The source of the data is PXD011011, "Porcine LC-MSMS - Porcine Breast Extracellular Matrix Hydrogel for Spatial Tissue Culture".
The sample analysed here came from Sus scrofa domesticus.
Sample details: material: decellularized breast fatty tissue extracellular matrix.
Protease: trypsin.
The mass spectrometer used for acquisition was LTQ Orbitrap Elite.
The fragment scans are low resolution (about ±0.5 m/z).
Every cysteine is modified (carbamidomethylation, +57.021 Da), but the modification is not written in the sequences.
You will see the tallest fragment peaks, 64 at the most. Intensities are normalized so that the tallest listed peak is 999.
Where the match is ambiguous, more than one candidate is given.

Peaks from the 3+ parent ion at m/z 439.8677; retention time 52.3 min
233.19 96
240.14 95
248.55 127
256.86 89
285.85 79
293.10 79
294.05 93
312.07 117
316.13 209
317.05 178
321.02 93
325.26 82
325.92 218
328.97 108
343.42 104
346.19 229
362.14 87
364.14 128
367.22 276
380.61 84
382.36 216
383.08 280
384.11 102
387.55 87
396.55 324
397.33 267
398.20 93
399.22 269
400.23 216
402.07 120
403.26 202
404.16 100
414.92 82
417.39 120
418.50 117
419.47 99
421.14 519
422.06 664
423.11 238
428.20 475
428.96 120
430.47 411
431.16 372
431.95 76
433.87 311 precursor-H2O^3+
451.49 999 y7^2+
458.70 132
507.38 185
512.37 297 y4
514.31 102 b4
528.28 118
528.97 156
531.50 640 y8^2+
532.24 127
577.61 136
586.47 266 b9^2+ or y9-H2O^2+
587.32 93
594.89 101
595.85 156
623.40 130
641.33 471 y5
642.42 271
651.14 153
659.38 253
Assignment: QQCPYEEHVK
Certainty: high
Alternatives: none in contention
Molecular formula: C56H84N16O19S | Calculated monoisotopic mass: 1316.5819 Da | Precursor error: -0.5 ppm | Cleavage: one end was not made by the enzyme | Order not shown by the fragments: E7-K10